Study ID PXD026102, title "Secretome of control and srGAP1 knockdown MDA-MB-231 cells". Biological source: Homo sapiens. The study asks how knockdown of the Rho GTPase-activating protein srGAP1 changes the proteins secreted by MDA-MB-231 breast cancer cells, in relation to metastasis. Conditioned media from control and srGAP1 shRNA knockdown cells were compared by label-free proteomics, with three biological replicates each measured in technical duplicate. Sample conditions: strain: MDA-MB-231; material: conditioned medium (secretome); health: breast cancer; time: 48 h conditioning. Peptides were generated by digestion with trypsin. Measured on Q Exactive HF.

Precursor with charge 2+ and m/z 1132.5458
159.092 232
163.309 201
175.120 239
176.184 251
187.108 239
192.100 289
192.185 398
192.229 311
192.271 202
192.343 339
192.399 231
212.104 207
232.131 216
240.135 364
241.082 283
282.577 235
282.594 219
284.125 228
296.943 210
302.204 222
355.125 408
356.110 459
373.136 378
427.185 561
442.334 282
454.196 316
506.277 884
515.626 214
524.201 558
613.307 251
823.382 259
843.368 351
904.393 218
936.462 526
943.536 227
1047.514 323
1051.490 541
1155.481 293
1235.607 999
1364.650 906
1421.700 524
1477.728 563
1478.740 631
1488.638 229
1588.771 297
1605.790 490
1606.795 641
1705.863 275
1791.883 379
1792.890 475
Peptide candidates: {"QEDVSVQ[+0.9840]LEALDIMADMLSR": "fairly confident, 90%"}
Error: +2.6 ppm
Matched intensity: 50%
Bond coverage: 12 of 19
Protein: Cullin-associated NEDD8-dissociated protein 1 (CAND1, Q86VP6)
Location: 145-164
Species: Homo sapiens
Neutral mass: 2263.077 Da
Order not shown by the fragments: Q1-D3, A10-L11, M14-D16, M17-S19
Fragment annotation:
* 175.120 = y1+
* 187.108 = internal VS
* 241.082 = b2-NH3+
* 355.125 = b3-H2O+
* 356.110 = b3-NH3+
* 373.136 = b3+
* 454.196 = b4-H2O+
* 506.277 = y4+
* 823.382 = y7+
* 936.462 = y8+
* 1051.490 = y9+
* 1235.607 = y11+
* 1364.650 = y12+
* 1477.728 = y13+
* 1478.740 = y13+ 13C
* 1588.771 = y14-H2O+
* 1606.795 = y14+
* 1705.863 = y15+
* 1792.890 = y16+